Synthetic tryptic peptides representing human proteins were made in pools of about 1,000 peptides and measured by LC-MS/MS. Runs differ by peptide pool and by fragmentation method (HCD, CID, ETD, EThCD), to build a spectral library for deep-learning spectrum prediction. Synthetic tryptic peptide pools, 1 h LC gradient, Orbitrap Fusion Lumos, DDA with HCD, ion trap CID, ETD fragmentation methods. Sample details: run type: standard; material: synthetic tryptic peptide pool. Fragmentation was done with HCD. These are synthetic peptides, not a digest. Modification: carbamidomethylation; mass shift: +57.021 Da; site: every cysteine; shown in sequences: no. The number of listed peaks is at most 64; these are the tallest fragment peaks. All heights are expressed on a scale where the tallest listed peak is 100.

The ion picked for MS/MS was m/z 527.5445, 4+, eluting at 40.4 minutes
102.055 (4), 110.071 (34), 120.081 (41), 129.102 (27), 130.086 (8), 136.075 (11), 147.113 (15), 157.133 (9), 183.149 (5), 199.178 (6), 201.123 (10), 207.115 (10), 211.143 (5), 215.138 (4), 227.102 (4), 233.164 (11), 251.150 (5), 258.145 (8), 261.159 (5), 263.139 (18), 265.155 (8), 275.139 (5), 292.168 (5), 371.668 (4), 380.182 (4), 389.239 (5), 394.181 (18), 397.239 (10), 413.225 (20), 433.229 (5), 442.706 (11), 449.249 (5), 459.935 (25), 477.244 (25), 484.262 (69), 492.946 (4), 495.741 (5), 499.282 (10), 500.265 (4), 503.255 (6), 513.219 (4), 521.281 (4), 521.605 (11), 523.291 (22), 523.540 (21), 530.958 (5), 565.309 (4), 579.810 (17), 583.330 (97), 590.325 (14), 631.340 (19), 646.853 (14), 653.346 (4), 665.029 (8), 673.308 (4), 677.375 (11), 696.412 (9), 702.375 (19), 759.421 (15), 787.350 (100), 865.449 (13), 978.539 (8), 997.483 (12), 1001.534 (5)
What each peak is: 102.055 = Imm-E, 110.071 = Imm-H, 120.081 = Imm-F, 129.102 = y(1)-H2O+, 130.086 = y(1)-NH3+, 147.113 = y(1)+, 227.102 = b(2)+, 258.145 = y(2)-H2O+, 389.239 = y(3)+, 433.229 = b(7)++, 449.249 = a(4)+, 477.244 = b(4)+, 492.946 = b(13)+++, 499.282 = y(4)-H2O+, 500.265 = y(4)-NH3+, 523.291 = prec-NH3++++, 523.540 = prec-NH3++++ isotope, 530.958 = b(14)+++, 565.309 = y(10)++, 590.325 = b(5)+, 631.340 = y(5)+, 646.853 = b(11)++, 677.375 = y(12)-NH3++, 702.375 = y(6)+, 759.421 = y(13)++, 865.449 = b(7)+, 978.539 = b(8)+, 1001.534 = y(9)+
Sequences that fit: {"PELHIFQIKGEIANQLEK": "almost certain"}
Modifications: none; Molecular formula: C96H155N25O28; Precursor mass error: +0.7 ppm; Bonds covered: 12 of 17; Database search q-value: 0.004; Neutral mass: 2106.149 Da; Cleavage: one end was not made by the enzyme; Order taken from the database: P1-E2, L3-H4, F6-Q7, G10-E11, L16-E17